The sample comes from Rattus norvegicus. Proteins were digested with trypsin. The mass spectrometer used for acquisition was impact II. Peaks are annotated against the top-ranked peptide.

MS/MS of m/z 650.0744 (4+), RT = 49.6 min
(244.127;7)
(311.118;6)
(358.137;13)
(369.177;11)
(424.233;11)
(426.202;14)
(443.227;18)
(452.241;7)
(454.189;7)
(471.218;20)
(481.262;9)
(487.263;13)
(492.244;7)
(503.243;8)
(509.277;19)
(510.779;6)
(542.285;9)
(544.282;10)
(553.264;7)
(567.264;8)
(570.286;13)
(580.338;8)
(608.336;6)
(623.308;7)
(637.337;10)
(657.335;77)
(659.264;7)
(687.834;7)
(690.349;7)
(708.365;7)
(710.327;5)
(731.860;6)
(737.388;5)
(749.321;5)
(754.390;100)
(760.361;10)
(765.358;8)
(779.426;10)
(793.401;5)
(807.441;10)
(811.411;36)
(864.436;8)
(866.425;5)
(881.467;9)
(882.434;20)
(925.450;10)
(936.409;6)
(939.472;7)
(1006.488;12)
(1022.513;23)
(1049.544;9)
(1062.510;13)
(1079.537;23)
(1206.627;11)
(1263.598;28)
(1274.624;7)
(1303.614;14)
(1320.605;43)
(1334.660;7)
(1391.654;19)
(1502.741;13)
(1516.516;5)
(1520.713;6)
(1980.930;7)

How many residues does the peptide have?
Length: 30 residues.

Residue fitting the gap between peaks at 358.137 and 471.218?
The spacing of 113.081 matches leucine or isoleucine (L/I), whose residue mass is 113.084.

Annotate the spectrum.
487.263 -> y5; 544.282 -> y6; 657.335 -> y7; 754.390 -> y8; 811.411 -> y9; 925.450 -> y10; 1022.513 -> y11; 1079.537 -> y12; 1263.598 -> y14; 1320.605 -> y15; 1391.654 -> y16; 731.860 -> y17 2+; 760.361 -> y18 2+; 358.137 -> b4; 471.218 -> b5; 570.286 -> b6; 882.434 -> b10; 1206.627 -> b14; 1334.660 -> b16; 369.177 -> y8-NH3 2+; 793.401 -> y9-H2O; 503.243 -> y11-NH3 2+; 1062.510 -> y12-NH3; 623.308 -> y14-H2O 2+; 1303.614 -> y15-NH3; 687.834 -> y16-NH3 2+; 454.189 -> b5-NH3; 553.264 -> b6-NH3; 864.436 -> b10-H2O; 443.227 -> a5; 866.425 -> prec 3+

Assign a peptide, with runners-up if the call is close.
GENGIVGPTGPVGAAGPSGPNGPP[+15.9949]GPAGSR - 0.90